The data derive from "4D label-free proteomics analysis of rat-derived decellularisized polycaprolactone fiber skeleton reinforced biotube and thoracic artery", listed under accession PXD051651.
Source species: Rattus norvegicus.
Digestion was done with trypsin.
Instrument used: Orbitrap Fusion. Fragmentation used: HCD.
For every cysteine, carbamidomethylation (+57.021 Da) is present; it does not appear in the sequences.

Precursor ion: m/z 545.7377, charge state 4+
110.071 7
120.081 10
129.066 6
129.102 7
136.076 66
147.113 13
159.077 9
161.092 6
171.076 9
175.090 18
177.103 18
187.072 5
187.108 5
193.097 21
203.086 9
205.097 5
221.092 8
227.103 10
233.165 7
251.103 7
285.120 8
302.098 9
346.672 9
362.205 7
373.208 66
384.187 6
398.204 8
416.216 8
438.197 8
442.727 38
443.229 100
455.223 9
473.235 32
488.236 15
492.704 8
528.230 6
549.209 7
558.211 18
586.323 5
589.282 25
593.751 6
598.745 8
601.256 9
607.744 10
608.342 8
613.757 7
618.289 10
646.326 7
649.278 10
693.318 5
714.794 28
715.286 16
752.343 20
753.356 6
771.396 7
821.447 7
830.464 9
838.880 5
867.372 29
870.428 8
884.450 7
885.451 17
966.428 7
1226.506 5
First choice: MADDAYSHHSVVDYTDPEK
Match confidence: almost certain
Competing matches: nothing close
Calculated monoisotopic mass: 2178.9164 Da
Intensity explained: 42%
Source protein: Caveolin-2 (Cav2, Q2IBC5)
Organism: Rattus norvegicus
Observed mass: 2178.922 Da
Specificity: one end was not made by the enzyme
Peaks accounted for: 110.071 -> imm H; 129.102 -> y1-H2O; 136.076 -> imm Y; 147.113 -> y1; 175.090 -> a2; 187.108 -> y3++; 203.086 -> b2; 302.098 -> int ADD; 373.208 -> y3; 488.236 -> y4; 549.209 -> b10-H2O++; 558.211 -> b10++; 589.282 -> y5; 598.745 -> b11-H2O++; 607.744 -> b11++; 714.794 -> b13++; 752.343 -> y6; 838.880 -> y14++; 867.372 -> y7; 966.428 -> y8